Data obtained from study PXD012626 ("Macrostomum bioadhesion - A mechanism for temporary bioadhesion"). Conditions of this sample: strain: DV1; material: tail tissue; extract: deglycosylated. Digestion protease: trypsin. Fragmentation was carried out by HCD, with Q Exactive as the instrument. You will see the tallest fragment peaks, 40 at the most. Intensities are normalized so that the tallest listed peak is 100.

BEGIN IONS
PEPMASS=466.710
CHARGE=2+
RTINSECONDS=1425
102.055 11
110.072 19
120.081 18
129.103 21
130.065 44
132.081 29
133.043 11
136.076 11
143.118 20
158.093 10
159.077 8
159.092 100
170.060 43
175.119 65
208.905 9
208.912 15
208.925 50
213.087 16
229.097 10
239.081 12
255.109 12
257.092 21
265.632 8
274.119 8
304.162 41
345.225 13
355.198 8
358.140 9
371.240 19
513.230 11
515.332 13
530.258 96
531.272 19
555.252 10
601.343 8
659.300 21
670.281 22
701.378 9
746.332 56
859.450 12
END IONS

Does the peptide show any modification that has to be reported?
No.

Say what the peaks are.
| m/z | ion |
|---|---|
| 102.055 | Imm-E |
| 158.093 | y1-NH3 |
| 159.092 | Imm-W |
| 175.119 | y1 |
| 265.632 | y4^2 |
| 274.119 | b2 |
| 304.162 | y2 |
| 513.230 | y4-NH3 |
| 530.258 | y4 |
| 659.300 | y5 |
| 746.332 | y6 |

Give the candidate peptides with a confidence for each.
WSEPEER
How sure: 99%

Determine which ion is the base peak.
Ion: Imm-W. m/z: 159.092. Corresponds to the immonium ion of tryptophan.

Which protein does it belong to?
CSP domain-containing protein (A0A1I8I4A0), residues 132 to 138; the same sequence is also encoded elsewhere (other genes: 1).

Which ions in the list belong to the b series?
b2.